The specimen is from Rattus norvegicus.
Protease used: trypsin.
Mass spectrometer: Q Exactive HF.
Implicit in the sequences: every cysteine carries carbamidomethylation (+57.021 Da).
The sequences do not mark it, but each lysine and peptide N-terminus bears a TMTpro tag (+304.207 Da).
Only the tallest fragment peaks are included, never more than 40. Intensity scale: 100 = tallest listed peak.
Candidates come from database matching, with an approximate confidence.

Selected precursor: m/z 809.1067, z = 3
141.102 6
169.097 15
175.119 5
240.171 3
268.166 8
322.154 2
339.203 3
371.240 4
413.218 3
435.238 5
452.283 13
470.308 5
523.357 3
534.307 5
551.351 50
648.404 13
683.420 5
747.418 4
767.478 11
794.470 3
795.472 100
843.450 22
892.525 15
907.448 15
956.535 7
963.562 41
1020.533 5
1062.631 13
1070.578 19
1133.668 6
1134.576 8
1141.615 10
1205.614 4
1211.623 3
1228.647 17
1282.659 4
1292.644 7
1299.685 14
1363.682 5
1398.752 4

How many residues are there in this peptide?
Its length is 19 residues.

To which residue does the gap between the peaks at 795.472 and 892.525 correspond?
The gap comes to 97.053. The residue that fits is proline (P), residue mass 97.053.

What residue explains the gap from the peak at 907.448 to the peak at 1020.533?
The match is leucine or isoleucine (L/I): gap 113.085, residue mass 113.084.

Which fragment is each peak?
y(1) 175.119, y(2) 322.154, y(3) 435.238, y(4) 534.307, y(6) 747.418, y(7) 907.448, y(8) 1020.533, y(9) 1134.576, y(10) 1205.614, y(11) 1292.644, y(12) 1363.682, b(1) 452.283, b(2) 551.351, b(3) 648.404, b(4) 795.472, b(5) 892.525, b(6) 963.562, b(7) 1062.631, b(8) 1133.668, y(3)-CH4SO 371.240, y(4)-CH4SO 470.308, y(6)-CH4SO 683.420, y(7)-CH4SO 843.450, y(8)-CH4SO 956.535, y(9)-CH4SO 1070.578, y(10)-CH4SO 1141.615, y(11)-CH4SO 1228.647, y(12)-CH4SO 1299.685, y(13)-CH4SO 1398.752, a(2) 523.357, a(4) 767.478, int PA-CO 141.102, int PA 169.097, int PAV 268.166, int PAVA 339.203, int PFPA 413.218

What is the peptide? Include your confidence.
FVPFPAVASANICNVVLM[+15.9949]R
Estimated confidence: very high

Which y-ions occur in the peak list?
y1, y2, y3, y4, y6, y7, y8, y9, y10, y11 and y12.

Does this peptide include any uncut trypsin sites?
None present.

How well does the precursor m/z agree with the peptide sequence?
The mass error is 0.0 ppm, as the calculated m/z is 809.1067.